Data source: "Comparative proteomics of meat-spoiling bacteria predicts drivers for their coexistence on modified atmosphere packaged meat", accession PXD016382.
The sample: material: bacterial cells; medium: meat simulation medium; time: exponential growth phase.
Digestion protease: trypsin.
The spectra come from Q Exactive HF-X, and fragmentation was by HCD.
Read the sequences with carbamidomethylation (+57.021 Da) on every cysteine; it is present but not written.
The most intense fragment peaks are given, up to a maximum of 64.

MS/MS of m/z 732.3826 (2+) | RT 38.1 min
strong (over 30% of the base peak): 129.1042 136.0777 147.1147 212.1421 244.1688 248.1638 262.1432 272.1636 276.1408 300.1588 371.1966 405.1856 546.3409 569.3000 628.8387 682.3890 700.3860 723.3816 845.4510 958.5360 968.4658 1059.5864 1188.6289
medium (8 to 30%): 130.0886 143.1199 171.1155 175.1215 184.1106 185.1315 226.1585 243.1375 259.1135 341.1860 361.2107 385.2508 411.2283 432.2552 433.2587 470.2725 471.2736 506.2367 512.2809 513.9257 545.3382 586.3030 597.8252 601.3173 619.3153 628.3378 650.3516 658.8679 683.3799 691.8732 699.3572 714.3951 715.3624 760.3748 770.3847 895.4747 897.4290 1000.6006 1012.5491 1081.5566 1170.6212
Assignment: M[+15.9949]KETIYLGTYTK [0.90]
PTMs: oxidation on M1; Backbone bonds with an ion: 11 of 11; Order not fixed by the main ion series: none
Ion assignments: 129.1042 (y(1)-H2O), 130.0886 (y(1)-NH3), 136.0777 (immonium Y), 143.1199 (internal-LG-CO), 147.1147 (y(1)), 171.1155 (internal-LG), 212.1421 (b(2)-CH4SO), 248.1638 (y(2)), 259.1135 (b(2)-NH3), 272.1636 (internal-LGT), 276.1408 (b(2)), 341.1860 (b(3)-CH4SO), 405.1856 (b(3)), 411.2283 (y(3)), 506.2367 (b(4)), 512.2809 (y(4)), 569.3000 (y(5)), 586.3030 (y(10)-NH3++), 619.3153 (b(5)), 650.3516 (y(11)-NH3++), 658.8679 (y(11)++), 682.3890 (y(6)), 700.3860 (prec-CH4SO++), 723.3816 (prec-H2O++), 845.4510 (y(7)), 895.4747 (b(7)), 958.5360 (y(8)), 1059.5864 (y(9)), 1170.6212 (y(10)-H2O), 1188.6289 (y(10))